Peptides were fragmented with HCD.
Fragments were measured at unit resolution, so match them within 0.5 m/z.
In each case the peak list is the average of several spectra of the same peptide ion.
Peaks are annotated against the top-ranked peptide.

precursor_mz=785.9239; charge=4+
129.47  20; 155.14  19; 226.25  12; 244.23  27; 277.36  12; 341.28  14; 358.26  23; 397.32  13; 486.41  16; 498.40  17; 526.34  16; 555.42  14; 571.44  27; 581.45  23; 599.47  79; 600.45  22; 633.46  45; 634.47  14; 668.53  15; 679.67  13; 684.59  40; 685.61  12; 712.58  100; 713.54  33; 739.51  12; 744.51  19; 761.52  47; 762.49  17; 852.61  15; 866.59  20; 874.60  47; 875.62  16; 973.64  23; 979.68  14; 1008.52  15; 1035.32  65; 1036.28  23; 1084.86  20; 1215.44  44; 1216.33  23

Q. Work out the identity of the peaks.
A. 712.58 is b7 | 599.47 is b6 | 1035.32 is b19++ | 761.52 is y6 | 874.60 is y7 | 633.46 is y5 | 1215.44 is y21++ | 713.54 is b7 isotope | 244.23 is y2 | 571.44 is a6 | 581.45 is b6-H2O | 973.64 is y8 | 358.26 is y3 | 600.45 is b6 isotope | 866.59 is b9 | 1084.86 is b20++ | 744.51 is y6-NH3 | 498.40 is b5 | 762.49 is y6 isotope | 875.62 is y7 isotope | 486.41 is y4 | 979.68 is b10 | 634.47 is y5 isotope | 341.28 is y3-NH3 | 226.25 is y2-H2O

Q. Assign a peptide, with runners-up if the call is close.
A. RIGGNTIPGIEEVNIFKDDVVIQFQNPK
Confidence: 0.99

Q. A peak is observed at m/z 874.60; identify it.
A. m/z 874.60 corresponds to y7, i.e. the last 7 residues (IQFQNPK), charge 1+.

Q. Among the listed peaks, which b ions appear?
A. b5, b6, b7, b9, b10, b19 and b20.

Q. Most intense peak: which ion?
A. The annotation at m/z 712.58 is b7, which stands for the first 7 residues (RIGGNTI), charge 1+.